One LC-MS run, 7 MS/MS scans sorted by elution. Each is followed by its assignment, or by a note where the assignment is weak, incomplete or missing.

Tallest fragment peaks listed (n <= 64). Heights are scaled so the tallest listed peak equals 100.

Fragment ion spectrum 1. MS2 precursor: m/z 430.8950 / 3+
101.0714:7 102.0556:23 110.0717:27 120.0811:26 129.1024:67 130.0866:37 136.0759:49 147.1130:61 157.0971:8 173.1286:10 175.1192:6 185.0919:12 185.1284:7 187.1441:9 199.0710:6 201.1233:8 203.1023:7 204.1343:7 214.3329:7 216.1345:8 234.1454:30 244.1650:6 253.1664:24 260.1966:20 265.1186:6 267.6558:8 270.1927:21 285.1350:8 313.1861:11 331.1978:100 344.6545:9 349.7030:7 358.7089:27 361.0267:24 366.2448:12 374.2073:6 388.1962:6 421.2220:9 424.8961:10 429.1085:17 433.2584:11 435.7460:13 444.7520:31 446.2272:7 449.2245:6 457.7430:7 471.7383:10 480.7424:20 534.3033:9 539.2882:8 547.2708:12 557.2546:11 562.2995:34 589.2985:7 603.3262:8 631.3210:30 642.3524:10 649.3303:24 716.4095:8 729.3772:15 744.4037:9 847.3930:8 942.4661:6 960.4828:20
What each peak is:
y1 +K	147.1130
y2 +S	234.1454
y3 +P	331.1978
y4 +D	446.2272
y5 +T	547.2708
y7 +S[-18.0106]L	729.3772
y10++ +RYE	589.2985
b2 +IR	270.1927
b3 +Y	433.2584
b4 +E	562.2995
b5 +S[-18.0106]	631.3210
b6 +L	744.4037
b8 +TD	960.4828
b8++	480.7424
y1-H2O	129.1024
y1-NH3	130.0866
y2-H2O	216.1345
y3-H2O	313.1861
y3-H2O++	157.0971
y6-H2O	642.3524
b2-NH3	253.1664
b8-H2O	942.4661
b8-H2O++	471.7383
a4	534.3033
a5	603.3262
a6	716.4095
prec-H2O+++	424.8961
internal PS	185.0919
internal ES[-18.0106]	199.0710
imm E	102.0556
imm Y	136.0759
Best hit: IRYES[-18.0106]LTDPSK 0.40; or IRYESLT[-18.0106]DPSK 0.15
The peaks do not settle the modification site.

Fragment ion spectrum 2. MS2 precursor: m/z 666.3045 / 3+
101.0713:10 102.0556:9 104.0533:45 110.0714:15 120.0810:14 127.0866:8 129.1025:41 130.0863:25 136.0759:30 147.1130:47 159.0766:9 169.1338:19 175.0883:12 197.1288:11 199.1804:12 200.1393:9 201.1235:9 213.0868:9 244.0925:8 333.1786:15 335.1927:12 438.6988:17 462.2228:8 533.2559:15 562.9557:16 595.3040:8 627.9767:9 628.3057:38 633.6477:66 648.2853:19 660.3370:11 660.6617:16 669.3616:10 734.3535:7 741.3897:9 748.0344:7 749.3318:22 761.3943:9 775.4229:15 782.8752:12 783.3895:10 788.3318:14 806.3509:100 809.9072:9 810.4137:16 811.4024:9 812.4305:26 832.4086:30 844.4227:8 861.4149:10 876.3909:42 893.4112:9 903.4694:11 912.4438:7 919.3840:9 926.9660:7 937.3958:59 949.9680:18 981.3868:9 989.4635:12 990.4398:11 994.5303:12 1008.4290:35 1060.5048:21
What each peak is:
y1 +K	147.1130
y3 +GE	333.1786
y4 +E	462.2228
y5 +A	533.2559
y6 +D	648.2853
y7 +T	749.3318
y8 +G	806.3509
y9 +M	937.3958
y10 +A	1008.4290
b7	876.3909
b7++	438.6988
b8 +L	989.4635
b9 +A	1060.5048
y1-H2O	129.1025
y1-NH3	130.0863
y8-H2O	788.3318
y9-H2O	919.3840
internal GT	159.0766
internal QD	244.0925
imm Q	101.0713
imm E	102.0556
imm M	104.0533
Best hit: LC[+31.9898]RVEQDLAMGTDAEGEK 0.80

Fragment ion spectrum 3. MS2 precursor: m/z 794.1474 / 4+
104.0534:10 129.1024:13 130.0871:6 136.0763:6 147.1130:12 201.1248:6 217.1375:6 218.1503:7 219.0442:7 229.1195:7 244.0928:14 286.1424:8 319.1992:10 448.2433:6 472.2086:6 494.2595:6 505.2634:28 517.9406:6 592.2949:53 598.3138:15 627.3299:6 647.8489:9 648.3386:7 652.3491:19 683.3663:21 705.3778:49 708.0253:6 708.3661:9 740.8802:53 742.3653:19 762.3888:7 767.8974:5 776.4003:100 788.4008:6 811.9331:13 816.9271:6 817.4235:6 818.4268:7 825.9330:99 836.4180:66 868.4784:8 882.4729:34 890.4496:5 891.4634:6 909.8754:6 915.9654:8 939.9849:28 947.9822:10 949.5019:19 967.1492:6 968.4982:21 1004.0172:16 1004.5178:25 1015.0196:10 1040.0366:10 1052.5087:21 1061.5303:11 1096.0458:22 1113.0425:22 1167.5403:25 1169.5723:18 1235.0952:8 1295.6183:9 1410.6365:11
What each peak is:
y1 +K	147.1130
y2 +A	218.1503
y3 +T	319.1992
y4 +E	448.2433
y5 +G	505.2634
y6 +S	592.2949
y7 +L	705.3778
y8 +M	836.4180
y9 +I	949.5019
y10 +C	1052.5087
y11 +D	1167.5403
y14 +DGA	1410.6365
b11++	598.3138
b12++ +V	647.8489
b13++ +A	683.3663
b14++ +N[+0.9840]	740.8802
b14+++	494.2595
b15++ +A	776.4003
b15+++	517.9406
b16++ +V	825.9330
b17++ +L	882.4729
b18++ +D	939.9849
b19++ +G	968.4982
b20++ +A	1004.0172
b21++ +D	1061.5303
b21+++	708.0253
b22++ +C	1113.0425
b22+++	742.3653
b23++ +I	1169.5723
b24++ +M	1235.0952
b26+++ +LS	890.4496
y1-H2O	129.1024
y1-NH3	130.0871
y2-NH3	201.1248
b16-H2O++	816.9271
b16-NH3++	817.4235
internal DC	219.0442
internal LD	229.1195
internal DGA	244.0928
internal DVA	286.1424
imm M	104.0534
b21+++ M+1	708.3661
b20++ M+1	1004.5178
Best hit: KPRPTRAEGSDVAN[+0.9840]AVLDGADCIMLSGETAK 0.99
Precursor mass error: +3.5 ppm | Bond coverage: 20 of 30 | Source protein: Pyruvate kinase PKM (Pkm, P52480)

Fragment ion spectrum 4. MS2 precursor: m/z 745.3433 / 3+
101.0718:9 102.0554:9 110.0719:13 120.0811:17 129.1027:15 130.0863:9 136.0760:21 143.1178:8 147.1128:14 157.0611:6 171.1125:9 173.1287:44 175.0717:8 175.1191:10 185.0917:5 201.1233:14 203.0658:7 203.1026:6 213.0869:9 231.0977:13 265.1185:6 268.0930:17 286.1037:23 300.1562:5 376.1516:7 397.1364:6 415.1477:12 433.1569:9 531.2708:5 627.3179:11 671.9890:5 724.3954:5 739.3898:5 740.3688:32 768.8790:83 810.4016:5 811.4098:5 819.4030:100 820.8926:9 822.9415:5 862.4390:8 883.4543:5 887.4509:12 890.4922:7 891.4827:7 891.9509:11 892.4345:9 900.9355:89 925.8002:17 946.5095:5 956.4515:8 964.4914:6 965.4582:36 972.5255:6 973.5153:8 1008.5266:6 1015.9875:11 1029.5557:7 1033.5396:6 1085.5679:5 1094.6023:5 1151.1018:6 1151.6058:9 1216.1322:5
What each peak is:
y1 +R	175.1191
y10++	627.3179
y12++ +PE	740.3688
y13++ +G	768.8790
y14++ +T	819.4030
y15++ +Y	900.9355
y16++ +E	965.4582
y17++ +T	1015.9875
b2 +DS	203.0658
b4 +TE	433.1569
y14-H2O++	810.4016
y16-H2O++	956.4515
b3-H2O	286.1037
b4-H2O	415.1477
a2	175.0717
internal VA-CO	143.1178
internal VA	171.1125
internal TE-CO	203.1026
internal TE-H2O	213.0869
internal TE	231.0977
internal YT	265.1185
internal VAE	300.1562
imm E	102.0554
imm Y	136.0760
Best hit: DSTEYTGPESYVAEMIRER with an M+1 precursor 0.90
Bond coverage: 8 of 18 | Source protein: Inositol 1,4,5-trisphosphate-gated calcium channel ITPR1 (Itpr1, P11881)

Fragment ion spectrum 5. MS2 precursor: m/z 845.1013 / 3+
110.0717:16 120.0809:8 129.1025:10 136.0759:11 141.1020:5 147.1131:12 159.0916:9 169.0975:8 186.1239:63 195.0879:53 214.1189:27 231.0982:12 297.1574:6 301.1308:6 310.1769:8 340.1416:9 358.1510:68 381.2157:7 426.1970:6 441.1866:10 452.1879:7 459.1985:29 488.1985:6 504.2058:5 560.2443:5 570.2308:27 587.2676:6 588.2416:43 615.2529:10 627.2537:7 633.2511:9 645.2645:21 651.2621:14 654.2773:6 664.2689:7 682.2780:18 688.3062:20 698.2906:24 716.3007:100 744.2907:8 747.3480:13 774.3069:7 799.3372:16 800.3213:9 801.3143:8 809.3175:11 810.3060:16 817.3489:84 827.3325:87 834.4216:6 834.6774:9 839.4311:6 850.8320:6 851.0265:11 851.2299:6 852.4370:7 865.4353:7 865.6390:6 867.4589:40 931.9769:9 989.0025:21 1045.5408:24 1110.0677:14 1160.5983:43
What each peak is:
y1 +K	147.1131
y2 +Y	310.1769
y3 +A	381.2157
y15++	867.4589
y16++ +E	931.9769
y17++ +N	989.0025
y18++ +L	1045.5408
y19++ +E	1110.0677
y20++ +T	1160.5983
b2 +NV	214.1189
y1-H2O	129.1025
b3-H2O	297.1574
b4-H2O	426.1970
a2	186.1239
prec-NH3+++	839.4311
imm Y	136.0759
Best hit: NVTELNEPLSNEERN[+0.9840]LLSVAYK 0.50; or NVTELNEPLSN[+0.9840]EERNLLSVAYK 0.30
The peaks do not settle the modification site.

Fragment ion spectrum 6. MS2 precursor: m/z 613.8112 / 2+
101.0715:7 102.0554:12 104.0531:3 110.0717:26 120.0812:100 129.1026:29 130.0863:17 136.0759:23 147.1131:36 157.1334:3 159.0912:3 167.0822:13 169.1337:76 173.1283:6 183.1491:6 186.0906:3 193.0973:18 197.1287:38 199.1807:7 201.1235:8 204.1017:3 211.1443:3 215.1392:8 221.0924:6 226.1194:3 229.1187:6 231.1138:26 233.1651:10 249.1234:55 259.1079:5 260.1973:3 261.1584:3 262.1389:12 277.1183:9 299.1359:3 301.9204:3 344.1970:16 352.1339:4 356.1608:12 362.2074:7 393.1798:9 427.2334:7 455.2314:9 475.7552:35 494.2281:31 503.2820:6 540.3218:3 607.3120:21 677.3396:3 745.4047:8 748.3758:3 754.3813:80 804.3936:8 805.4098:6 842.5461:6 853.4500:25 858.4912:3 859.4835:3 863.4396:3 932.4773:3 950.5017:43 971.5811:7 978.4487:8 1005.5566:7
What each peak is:
y1 +K	147.1131
y2 +D	262.1389
y3 +M	393.1798
y4 +T	494.2281
y5 +I	607.3120
y6 +F	754.3813
y7 +V	853.4500
y8 +P	950.5017
y8++	475.7552
b2 +EF	277.1183
y1-H2O	129.1026
y1-NH3	130.0863
b2-H2O	259.1079
b3-H2O	356.1608
b4-H2O	455.2314
a1	102.0554
a2	249.1234
internal PV-CO	169.1337
internal PV	197.1287
internal IT	215.1392
internal FI-CO	233.1651
internal FI	261.1584
internal FPV	344.1970
internal FIT	362.2074
imm M	104.0531
imm F	120.0812
Best hit: EFPVFITMDK 0.99
Precursor mass error: +2.1 ppm | Bond coverage: 8 of 9 | Source protein: Contactin-1 (Cntn1, P12960)

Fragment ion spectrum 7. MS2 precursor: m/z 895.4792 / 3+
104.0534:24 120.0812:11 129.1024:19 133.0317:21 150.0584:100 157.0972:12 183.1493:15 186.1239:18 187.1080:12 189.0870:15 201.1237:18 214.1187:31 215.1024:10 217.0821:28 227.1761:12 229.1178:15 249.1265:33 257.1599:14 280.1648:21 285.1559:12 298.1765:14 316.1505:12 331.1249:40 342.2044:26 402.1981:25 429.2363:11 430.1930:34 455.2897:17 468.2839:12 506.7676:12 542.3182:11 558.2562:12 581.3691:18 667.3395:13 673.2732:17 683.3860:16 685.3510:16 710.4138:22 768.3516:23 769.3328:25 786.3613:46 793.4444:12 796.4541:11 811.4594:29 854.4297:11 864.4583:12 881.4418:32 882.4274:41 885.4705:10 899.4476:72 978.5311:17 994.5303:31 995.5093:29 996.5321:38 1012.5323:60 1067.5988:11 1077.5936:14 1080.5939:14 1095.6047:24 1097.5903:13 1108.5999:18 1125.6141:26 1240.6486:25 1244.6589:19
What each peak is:
y1 +M	150.0584
y2 +V	249.1265
y13	1244.6589
b2 +SE	217.0821
b3 +N	331.1249
b4 +V	430.1930
b5 +Q	558.2562
b6 +D	673.2732
b7 +L	786.3613
b8 +L	899.4476
b9 +L	1012.5323
b10 +L	1125.6141
b11 +D	1240.6486
b7-H2O	768.3516
b7-NH3	769.3328
b8-H2O	881.4418
b8-NH3	882.4274
b9-H2O	994.5303
b9-NH3	995.5093
b10-NH3	1108.5999
a2	189.0870
a4	402.1981
internal GV-CO	129.1024
internal GV	157.0972
internal NV-CO	186.1239
internal DV-CO	187.1080
internal VT	201.1237
internal NV	214.1187
internal DV	215.1024
internal LL	227.1761
internal DL	229.1178
internal VTP-H2O	280.1648
internal AGGV	285.1559
internal VTP	298.1765
internal DVT	316.1505
internal DLL	342.2044
internal LDVT	429.2363
internal DLLL	455.2897
internal PLSLG	468.2839
internal PLSLGI	581.3691
imm M	104.0534
Best hit: SENVQDLLLLDVTPLSLGIETAGGVM 0.99
Precursor mass error: +6.2 ppm | Bond coverage: 13 of 25

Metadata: The sample was sourced from Mus musculus. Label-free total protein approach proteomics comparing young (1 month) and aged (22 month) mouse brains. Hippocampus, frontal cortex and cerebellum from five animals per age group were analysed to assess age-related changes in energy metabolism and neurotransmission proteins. Experimental condition: strain: C57BL/10J; extract: SDS lysate, MED FASP LysC and trypsin digest. For digestion, trypsin was used. Fragmentation by HCD; spectra measured on Q Exactive HF.